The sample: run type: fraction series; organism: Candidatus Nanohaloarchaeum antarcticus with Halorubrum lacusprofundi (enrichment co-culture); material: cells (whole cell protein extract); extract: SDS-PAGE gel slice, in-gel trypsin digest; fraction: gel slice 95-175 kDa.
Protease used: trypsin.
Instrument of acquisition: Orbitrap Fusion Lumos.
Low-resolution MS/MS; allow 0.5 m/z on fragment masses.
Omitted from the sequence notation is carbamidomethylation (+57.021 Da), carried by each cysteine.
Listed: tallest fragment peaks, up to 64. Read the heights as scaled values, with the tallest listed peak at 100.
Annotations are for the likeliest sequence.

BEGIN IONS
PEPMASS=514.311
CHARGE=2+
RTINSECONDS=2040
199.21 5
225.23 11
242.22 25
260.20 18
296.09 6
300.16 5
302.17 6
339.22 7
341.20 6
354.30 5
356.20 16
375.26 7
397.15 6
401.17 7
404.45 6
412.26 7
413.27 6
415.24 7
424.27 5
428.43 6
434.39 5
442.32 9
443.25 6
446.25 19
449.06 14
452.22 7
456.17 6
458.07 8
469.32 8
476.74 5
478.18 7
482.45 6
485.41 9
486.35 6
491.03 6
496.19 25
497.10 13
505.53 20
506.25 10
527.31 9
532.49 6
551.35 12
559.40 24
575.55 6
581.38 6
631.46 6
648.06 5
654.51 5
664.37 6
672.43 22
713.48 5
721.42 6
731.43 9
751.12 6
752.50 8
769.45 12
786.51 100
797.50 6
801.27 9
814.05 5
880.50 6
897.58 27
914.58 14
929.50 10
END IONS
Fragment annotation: {"260.20": "y2 +LK", "375.26": "y3 +D", "446.25": "y4 +A", "559.40": "y5 +I", "672.43": "y6 +L", "786.51": "y7 +N", "914.58": "y8 +Q", "458.07": "y8(2+)", "242.22": "b2 +LQ", "356.20": "b3 +N", "469.32": "b4 +L", "654.51": "y6-18", "769.45": "y7-17", "897.58": "y8-17", "225.23": "b2-17", "339.22": "b3-17", "452.22": "b4-17", "505.53": "precursor-18(2+)"}
Proposed peptide: LQNLIADLK
P(correct): 99%
Modified residues: none
Elemental formula: C46H82N12O14
Calculated mass: 1026.6073 Da
Matched intensity: 51%
Bonds covered: 7 of 8
Observed mass: 1026.607 Da
Order not shown by the fragments: L8-K9